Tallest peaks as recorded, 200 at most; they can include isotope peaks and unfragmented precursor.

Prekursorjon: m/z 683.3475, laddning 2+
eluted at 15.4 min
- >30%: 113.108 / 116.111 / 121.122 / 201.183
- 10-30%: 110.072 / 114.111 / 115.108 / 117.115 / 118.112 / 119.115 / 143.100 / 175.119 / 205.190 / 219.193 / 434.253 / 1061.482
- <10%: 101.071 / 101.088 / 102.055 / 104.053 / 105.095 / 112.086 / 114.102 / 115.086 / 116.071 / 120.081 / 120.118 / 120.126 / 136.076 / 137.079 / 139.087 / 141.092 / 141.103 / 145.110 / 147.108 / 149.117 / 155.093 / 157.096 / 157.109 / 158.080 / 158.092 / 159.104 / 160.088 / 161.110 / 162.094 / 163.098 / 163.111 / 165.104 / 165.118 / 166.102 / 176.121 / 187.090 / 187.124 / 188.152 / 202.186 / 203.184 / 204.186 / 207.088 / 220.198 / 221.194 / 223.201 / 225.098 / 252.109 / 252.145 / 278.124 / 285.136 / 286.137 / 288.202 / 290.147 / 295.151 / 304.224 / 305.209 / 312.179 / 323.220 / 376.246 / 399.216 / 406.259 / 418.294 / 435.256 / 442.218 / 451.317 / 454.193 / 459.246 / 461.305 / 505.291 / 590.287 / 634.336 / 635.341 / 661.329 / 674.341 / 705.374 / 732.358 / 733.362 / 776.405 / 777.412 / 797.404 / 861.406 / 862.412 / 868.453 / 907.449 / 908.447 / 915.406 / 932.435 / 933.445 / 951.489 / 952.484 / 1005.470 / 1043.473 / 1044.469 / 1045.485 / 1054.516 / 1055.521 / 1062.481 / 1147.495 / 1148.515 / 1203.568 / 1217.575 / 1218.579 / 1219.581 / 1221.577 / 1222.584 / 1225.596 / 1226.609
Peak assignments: immonium E (102.055) | immonium M (104.053) | immonium H (110.072) | immonium R-NH3 (112.086) | reporter ion (113.108) | reporter ion (114.102) | reporter ion (114.111) | reporter ion (115.108) | reporter ion (116.111) | reporter ion (117.115) | reporter ion (118.112) | reporter ion (119.115) | reporter ion (120.118) | reporter ion (121.122) | y(1)-H2O (157.109) | y(1)-NH3 (158.092) | y(1) (175.119) | y(1) isotope (176.121) | y(2)-NH3 (295.151) | y(2) (312.179) | a(1) (406.259) | b(1) (434.253) | b(1) isotope (435.256) | y(3)-NH3 (442.218) | y(3) (459.246) | b(2) (505.291) | y(4) (590.287) | b(3) (634.336) | b(3) isotope (635.341) | y(5) (661.329) | p-H2O 2+ (674.341) | b(4) (705.374) | y(6) (732.358) | y(6) isotope (733.362) | b(5) (776.405) | b(5) isotope (777.412) | y(7) (861.406) | y(7) isotope (862.412) | b(6) (907.449) | b(6) isotope (908.447) | y(8)-NH3 (915.406) | y(8) (932.435) | y(8) isotope (933.445) | b(7) (1054.516) | b(7) isotope (1055.521)
Top hit: (itraq8)-EAEAAMFHR - confident
Modifications: an iTRAQ 8-plex tag on the N-terminus; Formula: C52[13C]7H92N17[15N]O17S; Calculated mass: 1364.6814 Da; Mass error: -0.7 ppm; Explained intensity: 64%; Backbone bonds with an ion: 8 of 8; Observed mass: 1364.680 Da

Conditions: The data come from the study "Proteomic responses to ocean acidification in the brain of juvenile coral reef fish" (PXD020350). Species of origin: Acanthochromis polyacanthus. Sample conditions: material: whole brain; time: juvenile, 5 weeks old; extract: protein, tryptic peptides, SCX fractionated; mixed channels: control and elevated CO2 (short-term, long-term, inter-generational) for sensitive and tolerant parental phenotypes. Digestion was done with trypsin. Note that the instrument was Q Exactive HF.